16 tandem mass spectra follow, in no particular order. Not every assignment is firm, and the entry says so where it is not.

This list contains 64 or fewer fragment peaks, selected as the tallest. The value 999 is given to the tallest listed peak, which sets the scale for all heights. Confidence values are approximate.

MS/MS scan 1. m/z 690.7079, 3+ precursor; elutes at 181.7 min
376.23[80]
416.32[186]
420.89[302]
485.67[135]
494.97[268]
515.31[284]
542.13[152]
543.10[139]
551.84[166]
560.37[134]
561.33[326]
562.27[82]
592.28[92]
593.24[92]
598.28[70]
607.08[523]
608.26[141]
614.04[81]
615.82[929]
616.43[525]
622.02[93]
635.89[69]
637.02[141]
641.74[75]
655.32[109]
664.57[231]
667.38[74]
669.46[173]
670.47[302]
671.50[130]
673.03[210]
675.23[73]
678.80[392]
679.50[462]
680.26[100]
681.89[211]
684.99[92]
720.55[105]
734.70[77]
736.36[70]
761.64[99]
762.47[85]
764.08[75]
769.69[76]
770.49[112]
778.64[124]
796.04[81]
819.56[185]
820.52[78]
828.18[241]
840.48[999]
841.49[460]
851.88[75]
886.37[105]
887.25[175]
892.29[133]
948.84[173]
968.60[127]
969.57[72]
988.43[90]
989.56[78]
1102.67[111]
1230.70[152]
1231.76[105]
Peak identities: 416.32 [y3]; 515.31 [y4]; 840.48 [y7]; 420.89 [y7^2+]; 968.60 [y8]; 542.13 [y9^2+]; 592.28 [y10^2+]; 561.33 [b3]; 988.43 [b7]; 1102.67 [b8]; 551.84 [b8^2+]; 1230.70 [b9]; 615.82 [b9^2+]; 664.57 [b10^2+]; 778.64 [b12^2+]; 828.18 [b13^2+]; 892.29 [b14^2+]; 948.84 [b15^2+]; 607.08 [b9-H2O^2+]; 655.32 [b10-H2O^2+]; 684.99 [precursor-H2O^3+]; 562.27 [b3 isotope]; 841.49 [y7 isotope]; 969.57 [y8 isotope]; 1231.76 [b9 isotope]
Plausible peptides:
1) [+229.1629]-AFLPDNTNQPDIVQLR 0.90
PTMs: a TMT 6/10/11-plex tag on the N-terminus; Chemical formula: C89[13C]4H149N24[15N]O28; Termini: one end was not made by the enzyme

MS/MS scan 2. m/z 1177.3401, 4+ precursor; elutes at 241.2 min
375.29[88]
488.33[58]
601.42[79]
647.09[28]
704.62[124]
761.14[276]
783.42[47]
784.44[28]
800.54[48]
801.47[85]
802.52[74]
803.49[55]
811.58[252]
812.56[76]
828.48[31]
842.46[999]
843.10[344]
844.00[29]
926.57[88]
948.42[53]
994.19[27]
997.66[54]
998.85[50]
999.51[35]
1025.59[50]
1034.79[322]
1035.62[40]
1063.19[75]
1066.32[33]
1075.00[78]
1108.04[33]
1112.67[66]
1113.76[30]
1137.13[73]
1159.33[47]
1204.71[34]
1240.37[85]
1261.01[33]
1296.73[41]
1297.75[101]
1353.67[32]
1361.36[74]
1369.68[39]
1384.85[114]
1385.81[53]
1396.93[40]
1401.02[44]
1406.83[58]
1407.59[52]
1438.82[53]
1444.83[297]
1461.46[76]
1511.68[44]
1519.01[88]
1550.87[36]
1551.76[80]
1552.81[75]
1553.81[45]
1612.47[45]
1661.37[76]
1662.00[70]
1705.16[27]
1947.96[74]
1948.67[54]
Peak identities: 375.29 [y3]; 488.33 [y4]; 601.42 [y5]; 811.58 [y7]; 926.57 [y8]; 997.66 [y9]; 1112.67 [y10]; 1297.75 [y12]; 1384.85 [y13]; 1511.68 [y29^2+]; 647.09 [b7^2+]; 704.62 [b8^2+]; 761.14 [b9^2+]; 842.46 [b10^2+]; 1034.79 [b14^2+]; 1063.19 [b15^2+]; 1204.71 [b18^2+]; 1240.37 [b19^2+]; 1296.73 [b20^2+]; 1361.36 [b21^2+]; 1461.46 [b23^2+]; 1519.01 [b24^2+]; 1661.37 [b26^2+]; 1705.16 [b27^2+]; 1947.96 [b32^2+]; 812.56 [y7 isotope]; 1113.76 [y10 isotope]; 1385.81 [y13 isotope]
Plausible peptides:
1) [+229.1629]-K[+229.1629]SDLFQDDLYPDTAGPDAALEAEDWVSGQDADPILISLR selected as M+1 0.90
PTMs: a TMT 6/10/11-plex tag on the N-terminus and a TMT 6/10/11-plex tag on K1; Chemical formula: C203[13C]8H324N48[15N]2O71

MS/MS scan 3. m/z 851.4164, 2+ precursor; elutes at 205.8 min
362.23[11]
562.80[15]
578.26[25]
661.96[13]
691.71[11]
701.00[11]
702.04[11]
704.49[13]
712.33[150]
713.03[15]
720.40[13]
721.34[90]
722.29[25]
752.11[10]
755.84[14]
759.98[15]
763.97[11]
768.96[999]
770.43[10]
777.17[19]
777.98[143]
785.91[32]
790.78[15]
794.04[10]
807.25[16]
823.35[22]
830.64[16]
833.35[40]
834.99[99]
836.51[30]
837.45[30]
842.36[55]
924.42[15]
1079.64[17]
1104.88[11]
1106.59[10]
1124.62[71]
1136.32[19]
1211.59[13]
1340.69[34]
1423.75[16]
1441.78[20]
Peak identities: 362.23 [y3]; 578.26 [y5]; 837.45 [b5]; 1124.62 [b8]; 1211.59 [b9]; 1340.69 [b10]; 1441.78 [b11]; 842.36 [precursor-H2O^2+]
Plausible peptides:
1) [+229.1629]-SEDYLSSISETIQ[+0.9840] 0.98
PTMs: a TMT 6/10/11-plex tag on the N-terminus and deamidation on Q13; Chemical formula: C70[13C]4H117N14[15N]O30

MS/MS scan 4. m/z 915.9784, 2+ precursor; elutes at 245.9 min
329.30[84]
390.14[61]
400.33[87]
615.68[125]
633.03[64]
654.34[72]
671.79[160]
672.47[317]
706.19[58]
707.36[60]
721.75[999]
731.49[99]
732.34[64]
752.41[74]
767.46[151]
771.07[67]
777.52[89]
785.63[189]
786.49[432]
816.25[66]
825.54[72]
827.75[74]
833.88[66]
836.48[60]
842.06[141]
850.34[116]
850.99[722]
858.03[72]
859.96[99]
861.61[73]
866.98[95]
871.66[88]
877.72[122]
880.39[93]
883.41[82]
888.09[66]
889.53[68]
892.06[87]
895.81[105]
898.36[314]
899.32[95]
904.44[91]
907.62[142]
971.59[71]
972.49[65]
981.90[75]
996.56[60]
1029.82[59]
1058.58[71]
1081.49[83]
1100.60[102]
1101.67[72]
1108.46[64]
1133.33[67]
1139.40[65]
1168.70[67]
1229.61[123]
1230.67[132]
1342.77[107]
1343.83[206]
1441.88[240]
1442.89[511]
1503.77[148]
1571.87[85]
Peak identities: 390.14 [y3]; 731.49 [y6]; 329.30 [b1]; 400.33 [b2]; 971.59 [b9]; 1100.60 [b10]; 1229.61 [b11]; 1342.77 [b12]; 1441.88 [b13]; 1101.67 [b10 isotope]
Plausible peptides:
1) [+229.1629]-VAGTGEGGLEELVEEL 0.90
PTMs: a TMT 6/10/11-plex tag on the N-terminus; Chemical formula: C76[13C]4H132N17[15N]O30; Termini: one end was not made by the enzyme

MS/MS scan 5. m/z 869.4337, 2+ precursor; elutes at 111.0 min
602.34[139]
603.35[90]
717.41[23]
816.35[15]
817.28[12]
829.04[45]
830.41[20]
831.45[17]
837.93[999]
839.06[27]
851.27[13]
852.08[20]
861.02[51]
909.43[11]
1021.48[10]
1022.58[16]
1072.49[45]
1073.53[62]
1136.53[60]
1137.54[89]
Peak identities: 602.34 [y5]; 717.41 [y6]; 1073.53 [y9]; 1021.48 [b8]; 1136.53 [b9]
Plausible peptides:
1) [+229.1629]-SGGM[+15.9949]SNELN[+0.9840]NIISR 0.65
2) none of these 0.35

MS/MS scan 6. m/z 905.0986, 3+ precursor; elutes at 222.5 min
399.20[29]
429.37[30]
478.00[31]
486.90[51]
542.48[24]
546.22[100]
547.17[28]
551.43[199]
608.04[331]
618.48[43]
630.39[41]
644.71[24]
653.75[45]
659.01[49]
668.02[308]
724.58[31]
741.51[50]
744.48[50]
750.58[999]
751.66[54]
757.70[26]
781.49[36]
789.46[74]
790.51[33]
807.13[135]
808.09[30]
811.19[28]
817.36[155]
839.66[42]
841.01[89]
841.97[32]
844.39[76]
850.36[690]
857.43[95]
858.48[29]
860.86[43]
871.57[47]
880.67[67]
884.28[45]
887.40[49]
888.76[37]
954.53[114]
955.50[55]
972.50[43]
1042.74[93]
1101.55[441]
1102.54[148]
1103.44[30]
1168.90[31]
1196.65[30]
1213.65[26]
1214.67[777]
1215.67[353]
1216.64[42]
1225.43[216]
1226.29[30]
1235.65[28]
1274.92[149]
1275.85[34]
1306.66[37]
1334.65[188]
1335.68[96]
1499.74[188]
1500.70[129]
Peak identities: 954.53 [y8]; 1499.74 [y13]; 750.58 [y13^2+]; 744.48 [b5]; 972.50 [b7]; 1214.67 [b9]; 608.04 [b9^2+]; 1225.43 [b20^2+]; 1274.92 [b21^2+]; 1196.65 [b9-H2O]; 551.43 [y9^2+ or b8^2+]; 807.13 [y14^2+ or b13^2+]; 857.43 [y7 or b6]; 1042.74 [y18^2+ or b17^2+]; 1101.55 [y9 or b8]; 1215.67 [b9 isotope]; 1500.70 [y13 isotope]
Plausible peptides:
1) [+229.1629]-GIDDNLDEIPDGEM[+15.9949]PQVDHLVF 0.99
PTMs: a TMT 6/10/11-plex tag on the N-terminus and oxidation on M14; Chemical formula: C115[13C]4H182N27[15N]O42S; Termini: one end was not made by the enzyme

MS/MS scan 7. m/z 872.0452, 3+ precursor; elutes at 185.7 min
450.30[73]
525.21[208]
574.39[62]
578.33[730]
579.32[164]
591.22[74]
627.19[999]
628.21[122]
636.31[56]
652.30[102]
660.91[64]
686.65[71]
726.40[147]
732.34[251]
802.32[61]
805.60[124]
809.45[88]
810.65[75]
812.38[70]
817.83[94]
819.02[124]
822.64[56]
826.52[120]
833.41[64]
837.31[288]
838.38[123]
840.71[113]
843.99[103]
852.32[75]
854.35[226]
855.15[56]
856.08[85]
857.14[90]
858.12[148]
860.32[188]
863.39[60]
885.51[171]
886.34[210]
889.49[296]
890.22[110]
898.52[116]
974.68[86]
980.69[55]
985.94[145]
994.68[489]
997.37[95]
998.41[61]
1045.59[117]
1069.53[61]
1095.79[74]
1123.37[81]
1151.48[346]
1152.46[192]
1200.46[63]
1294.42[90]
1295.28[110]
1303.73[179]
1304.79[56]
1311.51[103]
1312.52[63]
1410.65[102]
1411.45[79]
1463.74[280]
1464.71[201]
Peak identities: 627.19 [y5]; 837.31 [y7]; 997.37 [y8]; 1151.48 [y10]; 1311.51 [y11]; 450.30 [b2]; 578.33 [b3]; 885.51 [b6]; 1045.59 [b7]; 1303.73 [b9]; 1463.74 [b10]; 732.34 [b10^2+]; 809.45 [b12^2+]; 889.49 [b13^2+]; 994.68 [b15^2+]; 1123.37 [b17^2+]; 579.32 [b3 isotope]; 628.21 [y5 isotope]; 838.38 [y7 isotope]; 998.41 [y8 isotope]; 1152.46 [y10 isotope]; 1304.79 [b9 isotope]; 1312.52 [y11 isotope]; 1464.71 [b10 isotope]
Plausible peptides:
1) [+229.1629]-GYQPPLC[+57.0215]EEC[+57.0215]PGC[+57.0215]PLPC[+57.0215]STY 0.90
PTMs: a TMT 6/10/11-plex tag on the N-terminus, carbamidomethylation on C7, carbamidomethylation on C10, carbamidomethylation on C13 and carbamidomethylation on C17; Chemical formula: C109[13C]4H169N26[15N]O36S4; Termini: one end was not made by the enzyme

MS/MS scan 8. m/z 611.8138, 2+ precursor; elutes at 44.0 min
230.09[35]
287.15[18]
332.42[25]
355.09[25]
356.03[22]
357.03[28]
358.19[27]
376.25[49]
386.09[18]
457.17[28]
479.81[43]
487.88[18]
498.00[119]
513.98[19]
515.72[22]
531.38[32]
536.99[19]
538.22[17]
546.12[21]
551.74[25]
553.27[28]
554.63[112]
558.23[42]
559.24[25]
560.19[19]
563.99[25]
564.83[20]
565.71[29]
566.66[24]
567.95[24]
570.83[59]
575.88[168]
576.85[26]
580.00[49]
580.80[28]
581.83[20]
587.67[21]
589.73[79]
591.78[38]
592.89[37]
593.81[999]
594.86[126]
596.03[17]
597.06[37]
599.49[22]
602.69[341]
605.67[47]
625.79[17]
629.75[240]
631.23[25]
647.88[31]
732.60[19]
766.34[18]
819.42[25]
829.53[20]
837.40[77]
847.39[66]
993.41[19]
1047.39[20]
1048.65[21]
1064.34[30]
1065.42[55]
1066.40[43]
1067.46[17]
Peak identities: 376.25 [y3]; 837.40 [y8]; 457.17 [b3]; 631.23 [b5]; 847.39 [b7]; 1048.65 [b9]; 602.69 [precursor-H2O^2+]
Plausible peptides:
1) [+229.1629]-GVASSSESNR 0.75
2) none of these 0.25

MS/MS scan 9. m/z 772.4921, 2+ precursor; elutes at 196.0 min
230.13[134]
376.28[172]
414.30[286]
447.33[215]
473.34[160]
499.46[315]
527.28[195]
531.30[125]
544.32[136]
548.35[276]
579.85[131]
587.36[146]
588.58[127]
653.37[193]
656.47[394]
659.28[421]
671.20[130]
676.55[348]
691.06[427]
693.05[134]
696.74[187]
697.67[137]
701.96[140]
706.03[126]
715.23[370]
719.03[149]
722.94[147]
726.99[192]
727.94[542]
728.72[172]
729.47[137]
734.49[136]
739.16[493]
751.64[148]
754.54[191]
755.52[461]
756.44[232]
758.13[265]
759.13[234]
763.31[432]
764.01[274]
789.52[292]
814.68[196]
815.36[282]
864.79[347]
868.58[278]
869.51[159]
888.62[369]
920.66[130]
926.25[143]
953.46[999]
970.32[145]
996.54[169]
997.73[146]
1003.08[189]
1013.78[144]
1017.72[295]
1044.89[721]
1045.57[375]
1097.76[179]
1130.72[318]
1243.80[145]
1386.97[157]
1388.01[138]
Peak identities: 447.33 [y2]; 548.35 [y3]; 676.55 [y4]; 789.52 [y5]; 888.62 [y6]; 1017.72 [y7]; 1130.72 [y8]; 1243.80 [y9]; 414.30 [b2]; 527.28 [b3]; 656.47 [b4]; 755.52 [b5]; 868.58 [b6]; 996.54 [b7]; 1097.76 [b8]; 727.94 [b9^2+]; 499.46 [a3]; 763.31 [precursor-H2O^2+]; 756.44 [b5 isotope]; 869.51 [b6 isotope]
Plausible peptides:
1) [+229.1629]-AILEVLQTK[+229.1629]A 0.99
PTMs: a TMT 6/10/11-plex tag on the N-terminus and a TMT 6/10/11-plex tag on K9; Chemical formula: C65[13C]8H128N14[15N]2O19; Termini: one end was not made by the enzyme

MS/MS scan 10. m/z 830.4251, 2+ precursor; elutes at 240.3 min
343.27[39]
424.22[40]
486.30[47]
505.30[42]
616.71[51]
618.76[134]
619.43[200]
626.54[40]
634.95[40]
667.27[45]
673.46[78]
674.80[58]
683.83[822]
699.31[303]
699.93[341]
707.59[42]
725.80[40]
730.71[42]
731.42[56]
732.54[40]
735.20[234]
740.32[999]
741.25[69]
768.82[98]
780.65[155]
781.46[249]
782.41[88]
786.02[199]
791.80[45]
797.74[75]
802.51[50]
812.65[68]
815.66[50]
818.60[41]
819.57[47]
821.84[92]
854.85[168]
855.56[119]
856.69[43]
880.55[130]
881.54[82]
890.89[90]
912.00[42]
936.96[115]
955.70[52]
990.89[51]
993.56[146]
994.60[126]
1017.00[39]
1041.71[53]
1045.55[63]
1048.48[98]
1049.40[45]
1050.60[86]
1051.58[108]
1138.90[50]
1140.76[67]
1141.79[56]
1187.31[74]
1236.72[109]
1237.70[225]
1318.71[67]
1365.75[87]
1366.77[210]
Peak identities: 424.22 [y3]; 667.27 [y5]; 780.65 [y6]; 343.27 [b1]; 880.55 [b6]; 993.56 [b7]; 1050.60 [b8]; 1236.72 [b9]; 1365.75 [b10]; 881.54 [b6 isotope]
Plausible peptides:
1) [+229.1629]-ISYTGELGWELY 0.90
PTMs: a TMT 6/10/11-plex tag on the N-terminus; Chemical formula: C76[13C]4H115N14[15N]O23; Termini: one end was not made by the enzyme

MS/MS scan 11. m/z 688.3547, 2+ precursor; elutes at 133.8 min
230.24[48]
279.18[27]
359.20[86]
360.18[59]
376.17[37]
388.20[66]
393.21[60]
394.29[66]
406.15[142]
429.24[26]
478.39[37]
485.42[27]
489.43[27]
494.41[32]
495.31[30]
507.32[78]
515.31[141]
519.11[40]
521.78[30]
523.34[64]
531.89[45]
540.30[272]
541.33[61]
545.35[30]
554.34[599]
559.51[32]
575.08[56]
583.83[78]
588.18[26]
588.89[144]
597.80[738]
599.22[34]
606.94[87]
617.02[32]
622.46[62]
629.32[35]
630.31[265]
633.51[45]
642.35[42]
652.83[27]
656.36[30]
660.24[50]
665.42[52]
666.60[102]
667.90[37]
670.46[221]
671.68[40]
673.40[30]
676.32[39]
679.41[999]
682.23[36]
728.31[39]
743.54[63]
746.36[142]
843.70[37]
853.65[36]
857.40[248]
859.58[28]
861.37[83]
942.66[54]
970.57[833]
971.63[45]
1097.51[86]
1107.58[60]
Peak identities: 406.15 [y3]; 519.11 [y4]; 746.36 [y6]; 861.37 [y7]; 515.31 [b3]; 630.31 [b4]; 743.54 [b5]; 857.40 [b6]; 970.57 [b7]; 1107.58 [b8]; 554.34 [b8^2+]; 597.80 [b9^2+]; 388.20 [y3-H2O]; 728.31 [y6-H2O]; 588.89 [b9-H2O^2+]; 679.41 [precursor-H2O^2+]; 971.63 [b7 isotope]
Plausible peptides:
1) [+229.1629]-AVDDLNLHSY 0.99
PTMs: a TMT 6/10/11-plex tag on the N-terminus; Chemical formula: C58[13C]4H95N14[15N]O20; Termini: one end was not made by the enzyme

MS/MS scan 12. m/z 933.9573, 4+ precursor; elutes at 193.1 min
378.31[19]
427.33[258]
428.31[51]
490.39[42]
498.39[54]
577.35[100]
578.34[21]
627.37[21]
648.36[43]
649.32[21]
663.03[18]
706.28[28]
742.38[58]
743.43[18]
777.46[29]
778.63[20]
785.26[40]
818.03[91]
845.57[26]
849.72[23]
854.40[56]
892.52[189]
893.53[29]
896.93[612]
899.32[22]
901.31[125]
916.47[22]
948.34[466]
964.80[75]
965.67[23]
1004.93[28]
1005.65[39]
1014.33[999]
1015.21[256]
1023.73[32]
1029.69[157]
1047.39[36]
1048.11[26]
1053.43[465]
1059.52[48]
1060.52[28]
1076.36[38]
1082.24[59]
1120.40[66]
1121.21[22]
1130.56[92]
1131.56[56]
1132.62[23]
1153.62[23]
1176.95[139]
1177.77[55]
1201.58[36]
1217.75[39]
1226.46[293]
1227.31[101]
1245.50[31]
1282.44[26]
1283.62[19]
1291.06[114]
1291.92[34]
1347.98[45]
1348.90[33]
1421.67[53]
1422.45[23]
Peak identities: 490.39 [y2]; 577.35 [y3]; 648.36 [y4]; 777.46 [y5]; 892.52 [y6]; 1153.62 [y8]; 1014.33 [b14^2+]; 1176.95 [b17^2+]; 1226.46 [b18^2+]; 1291.06 [b19^2+]; 1053.43 [b15-H2O^2+]; 578.34 [y3 isotope]; 649.32 [y4 isotope]; 893.53 [y6 isotope]
Plausible peptides:
1) [+229.1629]-APK[+229.1629]PEDIDEEDDDVPDLVENFDEASK[+229.1629]N 0.99
PTMs: a TMT 6/10/11-plex tag on the N-terminus, a TMT 6/10/11-plex tag on K3 and a TMT 6/10/11-plex tag on K26; Chemical formula: C152[13C]12H253N34[15N]3O61; Termini: one end was not made by the enzyme

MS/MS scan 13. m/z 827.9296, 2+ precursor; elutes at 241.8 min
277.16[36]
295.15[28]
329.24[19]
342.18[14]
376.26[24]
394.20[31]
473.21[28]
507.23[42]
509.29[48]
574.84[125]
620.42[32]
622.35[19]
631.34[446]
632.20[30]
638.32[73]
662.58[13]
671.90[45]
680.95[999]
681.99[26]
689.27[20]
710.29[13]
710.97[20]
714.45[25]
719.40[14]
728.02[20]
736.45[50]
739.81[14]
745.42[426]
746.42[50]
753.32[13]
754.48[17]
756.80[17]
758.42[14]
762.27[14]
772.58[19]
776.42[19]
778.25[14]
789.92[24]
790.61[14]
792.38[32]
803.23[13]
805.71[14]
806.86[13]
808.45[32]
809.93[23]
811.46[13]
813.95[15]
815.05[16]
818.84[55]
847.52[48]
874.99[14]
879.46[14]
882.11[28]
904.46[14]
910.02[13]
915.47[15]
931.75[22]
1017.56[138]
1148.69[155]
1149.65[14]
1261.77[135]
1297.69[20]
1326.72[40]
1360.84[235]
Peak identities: 295.15 [y2]; 394.20 [y3]; 507.23 [y4]; 638.32 [y5]; 808.45 [y7]; 1326.72 [y13]; 689.27 [b5]; 847.52 [b7]; 1017.56 [b9]; 1148.69 [b10]; 1261.77 [b11]; 1360.84 [b12]; 277.16 [y2-H2O]; 376.26 [y3-H2O]; 620.42 [y5-H2O]; 1149.65 [b10 isotope]
Plausible peptides:
1) [+229.1629]-VSDTGSAGLMLVEF 0.99
PTMs: a TMT 6/10/11-plex tag on the N-terminus; Chemical formula: C70[13C]4H120N15[15N]O24S; Termini: one end was not made by the enzyme

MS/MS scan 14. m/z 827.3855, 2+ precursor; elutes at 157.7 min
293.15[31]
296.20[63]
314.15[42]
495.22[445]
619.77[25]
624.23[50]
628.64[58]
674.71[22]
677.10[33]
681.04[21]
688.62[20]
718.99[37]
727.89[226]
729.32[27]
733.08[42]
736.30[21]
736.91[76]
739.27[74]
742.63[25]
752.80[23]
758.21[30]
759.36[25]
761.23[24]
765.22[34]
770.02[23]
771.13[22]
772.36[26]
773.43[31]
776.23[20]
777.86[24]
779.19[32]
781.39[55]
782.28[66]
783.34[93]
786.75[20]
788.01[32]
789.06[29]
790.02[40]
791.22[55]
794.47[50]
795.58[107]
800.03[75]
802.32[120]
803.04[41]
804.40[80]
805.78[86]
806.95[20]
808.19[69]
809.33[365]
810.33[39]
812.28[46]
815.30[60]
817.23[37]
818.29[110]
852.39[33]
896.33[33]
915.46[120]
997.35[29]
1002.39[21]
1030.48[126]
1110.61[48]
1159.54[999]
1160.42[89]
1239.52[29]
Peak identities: 495.22 [y4]; 624.23 [y5]; 739.27 [y6]; 852.39 [y7]; 802.32 [b5]; 915.46 [b6]; 1030.48 [b7]; 1159.54 [b8]; 293.15 [y2-H2O]; 1239.52 [b9-NH3]; 818.29 [precursor-H2O^2+]; 1160.42 [b8 isotope]
Plausible peptides:
1) [+229.1629]-ELDSQLDEPSEY 0.75
2) none of these 0.25

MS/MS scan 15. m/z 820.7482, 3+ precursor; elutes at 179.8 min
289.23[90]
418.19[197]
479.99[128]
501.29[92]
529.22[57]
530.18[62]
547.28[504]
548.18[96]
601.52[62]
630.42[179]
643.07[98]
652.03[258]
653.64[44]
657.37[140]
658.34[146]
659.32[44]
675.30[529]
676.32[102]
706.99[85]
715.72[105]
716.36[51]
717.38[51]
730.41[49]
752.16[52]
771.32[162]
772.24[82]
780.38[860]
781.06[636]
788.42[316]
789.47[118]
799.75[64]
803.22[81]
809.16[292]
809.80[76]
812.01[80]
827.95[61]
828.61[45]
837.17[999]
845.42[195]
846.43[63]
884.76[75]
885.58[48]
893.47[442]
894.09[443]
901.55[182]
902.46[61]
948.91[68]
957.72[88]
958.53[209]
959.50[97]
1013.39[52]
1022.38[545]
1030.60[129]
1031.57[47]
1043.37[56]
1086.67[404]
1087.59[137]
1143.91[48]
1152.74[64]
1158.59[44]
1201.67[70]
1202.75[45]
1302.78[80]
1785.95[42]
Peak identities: 289.23 [y2]; 418.19 [y3]; 547.28 [y4]; 675.30 [y5]; 788.42 [y6]; 901.55 [y7]; 1030.60 [y8]; 1158.59 [y9]; 752.16 [y12^2+]; 501.29 [b3]; 630.42 [b4]; 845.42 [b6]; 958.53 [b7]; 479.99 [b7^2+]; 1201.67 [b9]; 601.52 [b9^2+]; 1302.78 [b10]; 652.03 [b10^2+]; 715.72 [b11^2+]; 780.38 [b12^2+]; 837.17 [b13^2+]; 1785.95 [b14]; 893.47 [b14^2+]; 957.72 [b15^2+]; 1022.38 [b16^2+]; 529.22 [y4-H2O]; 530.18 [y4-NH3]; 657.37 [y5-H2O]; 658.34 [y5-NH3]; 643.07 [b10-H2O^2+]; 706.99 [b11-H2O^2+]; 827.95 [b13-H2O^2+]; 771.32 [y6-NH3 or b12-H2O^2+]; 1086.67 [b8 or b17^2+]; 548.18 [y4 isotope]; 659.32 [y5-NH3 isotope]; 676.32 [y5 isotope]; 789.47 [y6 isotope]; 846.43 [b6 isotope]; 902.46 [y7 isotope]; 959.50 [b7 isotope]; 1031.57 [y8 isotope]; 1202.75 [b9 isotope]
Plausible peptides:
1) [+229.1629]-SALESQLQDTQELLQEENR 0.99
PTMs: a TMT 6/10/11-plex tag on the N-terminus; Chemical formula: C99[13C]4H171N28[15N]O40; Termini: one end was not made by the enzyme

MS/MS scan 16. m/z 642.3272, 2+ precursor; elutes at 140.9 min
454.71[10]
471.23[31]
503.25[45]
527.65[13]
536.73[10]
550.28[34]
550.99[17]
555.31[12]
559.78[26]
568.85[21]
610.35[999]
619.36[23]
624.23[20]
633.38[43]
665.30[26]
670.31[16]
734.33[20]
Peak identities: 550.28 [y4]; 665.30 [y5]; 619.36 [b3]; 633.38 [precursor-H2O^2+]
Plausible peptides:
1) [+229.1629]-M[+15.9949]LEDRDLF 0.90
PTMs: a TMT 6/10/11-plex tag on the N-terminus and oxidation on M1; Chemical formula: C53[13C]4H91N12[15N]O18S; Termini: one end was not made by the enzyme

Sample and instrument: This one is from Rattus norvegicus. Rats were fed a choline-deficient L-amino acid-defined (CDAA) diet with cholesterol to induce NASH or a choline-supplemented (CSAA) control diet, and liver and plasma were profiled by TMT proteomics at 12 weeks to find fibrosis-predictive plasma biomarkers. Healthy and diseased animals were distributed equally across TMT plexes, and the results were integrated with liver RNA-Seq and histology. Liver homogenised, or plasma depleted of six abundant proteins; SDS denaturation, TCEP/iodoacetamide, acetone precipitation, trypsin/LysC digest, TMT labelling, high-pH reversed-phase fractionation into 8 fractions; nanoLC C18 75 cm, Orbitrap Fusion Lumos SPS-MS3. Experimental condition: strain: Han Wistar (RjHan:WI); time: 12 weeks on diet; diet: CDAA and CSAA animals mixed in one TMT plex. Digestion protease: trypsin. Note that the data were acquired on Orbitrap Fusion Lumos with CID fragmentation. The fragment scans are low resolution (about ±0.5 m/z).